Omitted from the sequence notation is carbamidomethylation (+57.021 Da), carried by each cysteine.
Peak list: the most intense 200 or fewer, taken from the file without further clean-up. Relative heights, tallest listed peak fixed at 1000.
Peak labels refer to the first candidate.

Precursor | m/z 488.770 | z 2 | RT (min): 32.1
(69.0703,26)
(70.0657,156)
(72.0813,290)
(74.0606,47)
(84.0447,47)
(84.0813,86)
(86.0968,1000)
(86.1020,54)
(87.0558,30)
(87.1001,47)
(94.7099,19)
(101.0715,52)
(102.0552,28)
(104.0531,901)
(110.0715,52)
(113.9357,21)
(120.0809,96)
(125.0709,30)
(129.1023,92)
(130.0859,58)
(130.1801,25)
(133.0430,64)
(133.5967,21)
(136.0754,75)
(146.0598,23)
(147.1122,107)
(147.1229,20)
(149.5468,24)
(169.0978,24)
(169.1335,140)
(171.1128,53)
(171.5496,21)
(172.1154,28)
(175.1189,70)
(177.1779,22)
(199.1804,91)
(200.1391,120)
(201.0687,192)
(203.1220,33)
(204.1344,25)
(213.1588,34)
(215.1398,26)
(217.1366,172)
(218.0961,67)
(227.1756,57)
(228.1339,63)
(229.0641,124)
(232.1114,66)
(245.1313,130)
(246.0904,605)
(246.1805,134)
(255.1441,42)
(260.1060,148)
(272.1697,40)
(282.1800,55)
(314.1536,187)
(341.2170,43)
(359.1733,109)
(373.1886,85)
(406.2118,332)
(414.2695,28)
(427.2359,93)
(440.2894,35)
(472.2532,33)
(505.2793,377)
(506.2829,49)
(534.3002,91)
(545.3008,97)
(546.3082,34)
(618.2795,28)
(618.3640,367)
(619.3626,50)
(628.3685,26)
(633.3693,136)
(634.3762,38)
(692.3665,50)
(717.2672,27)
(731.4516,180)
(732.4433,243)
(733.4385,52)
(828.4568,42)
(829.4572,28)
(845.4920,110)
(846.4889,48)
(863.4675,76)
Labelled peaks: 147.1122 is y(1), 246.1805 is y(2), 406.2118 is y(3), 505.2793 is y(4), 618.3640 is y(5), 731.4516 is y(6), 845.4920 is y(7), 246.0904 is b(2), 359.1733 is b(3), 472.2532 is b(4), 129.1023 is y(1)-18, 130.0859 is y(1)-17, 828.4568 is y(7)-17, 229.0641 is b(2)-17, 218.0961 is a(2), 199.1804 is int. IL-28, 200.1391 is int. NI-28, 213.1588 is int. LV, 227.1756 is int. IL, 228.1339 is int. NI, 232.1114 is int. VC-28, 260.1060 is int. VC, 341.2170 is int. NIL, 373.1886 is int. LVC, 440.2894 is int. NILV, 72.0813 is immonium V, 84.0813 is immonium K-17, 86.0968 is immonium L/I, 87.0558 is immonium N, 104.0531 is immonium M, 133.0430 is immonium C(cam), 87.1001 is immonium L/I+i, 506.2829 is y(4)+i, 619.3626 is y(5)+i, 829.4572 is y(7)-17+i, 846.4889 is y(7)+i
Sequence: MNILVCVK, firm, 99%
PTMs: only the fixed ones | Elemental formula: C42H77N11O11S2 | Bonds covered: 7 of 7 | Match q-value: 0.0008 | Order not fixed by the main ion series: none

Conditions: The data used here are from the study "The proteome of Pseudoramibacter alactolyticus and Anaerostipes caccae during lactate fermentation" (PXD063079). Organisms in this study: Anaerostipes caccae and Pseudoramibacter alactolyticus. Conditions of this sample: material: cells; time: mid-exponential phase. Protein digestion was performed with trypsin. Data were collected with HCD fragmentation on Q Exactive.